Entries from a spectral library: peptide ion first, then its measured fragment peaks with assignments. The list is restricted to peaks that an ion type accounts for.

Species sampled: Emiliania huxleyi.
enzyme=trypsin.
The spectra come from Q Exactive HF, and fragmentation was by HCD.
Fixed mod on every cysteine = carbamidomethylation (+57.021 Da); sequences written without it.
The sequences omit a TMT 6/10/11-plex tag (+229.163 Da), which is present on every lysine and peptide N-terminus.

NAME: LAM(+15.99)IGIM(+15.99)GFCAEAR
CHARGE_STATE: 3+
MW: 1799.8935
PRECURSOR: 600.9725
peak_mz      Relative     Ion
======================================
120.081      32           imm. F
158.093      9            y1-NH3
175.119      24           y1
230.170      100          tag ion
246.156      24           y2
315.260      19           a1
343.254      33           b1
414.292      41           b2
446.235      6            y4
497.329      13           b3-CH4SO
561.327      35           b3
606.266      9            y5
667.435      10           b5-CH4SO
731.433      14           b5
810.357      7            y7
893.393      5            y8-CH4SO
Estimated confidence: 99%

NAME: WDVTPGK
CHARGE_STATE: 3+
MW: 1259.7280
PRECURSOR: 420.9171
peak_mz      Relative     Ion
======================================
155.082      4            internal PG
230.170      63           tag ion
265.679      39           y3++
359.250      3            y1-NH3
376.276      44           y1
388.254      5            a1
416.250      12           b1
433.297      98           y2
512.341      1            y3-H2O
530.350      40           y3
531.277      100          b2
602.350      7            a3
630.345      18           b3
713.380      1            b4-H2O
Estimated confidence: 99%

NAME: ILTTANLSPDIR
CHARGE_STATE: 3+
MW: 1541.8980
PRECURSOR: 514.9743
peak_mz      Relative     Ion
======================================
158.093      6            y1-NH3
175.119      19           y1
230.170      100          tag ion
250.645      5            y4++
271.177      4            y2-NH3
288.203      52           y2
315.260      10           a1
343.254      21           b1
456.339      11           b2
539.376      5            b3-H2O
557.387      7            b3
587.315      5            y5
640.423      9            b4-H2O
Estimated confidence: 99%

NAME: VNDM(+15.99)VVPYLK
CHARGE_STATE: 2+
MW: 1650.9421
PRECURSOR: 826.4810
peak_mz      Relative     Ion
======================================
136.076      4            imm. Y
230.170      100          tag ion
301.244      12           a1
329.239      10           b1
376.276      28           y1
443.282      5            b2
489.360      7            y2
530.317      6            a3
558.309      21           b3
641.346      7            b4-CH4SO
740.414      6            b5-CH4SO
749.476      15           y4
794.485      3            parent-CH4SO++
839.484      6            b6-CH4SO
Estimated confidence: 99%

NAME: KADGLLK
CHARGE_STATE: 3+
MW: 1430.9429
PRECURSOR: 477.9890
peak_mz      Relative     Ion
======================================
230.170      100          tag ion
294.218      8            b1++
329.736      4            b2++
376.276      33           y1
387.250      51           b3++
415.760      12           b4++
472.303      10           b5++
489.360      13           y2
659.466      19           y4
773.492      3            b3
830.512      3            b4
845.530      4            y6
915.602      3            a5
943.597      4            b5
Estimated confidence: 99%

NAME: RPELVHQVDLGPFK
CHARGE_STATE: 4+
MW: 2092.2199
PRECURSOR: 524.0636
peak_mz      Relative     Ion
======================================
101.071      13           imm. Q
110.072      48           imm. H
120.081      22           imm. F
230.170      100          tag ion
306.687      9            b3++
310.702      14           y3++
321.197      4            b6+++
363.229      7            b4++
363.884      15           b7+++
376.276      80           y1
386.272      5            b1
412.763      26           b5++
435.249      9            b9+++
481.293      49           b6++
545.322      20           b7++
612.367      6            b3
620.397      14           y3
652.370      10           b9++
677.418      11           y4
725.452      5            b4
796.525      5            a5
824.519      9            b5
Estimated confidence: 99%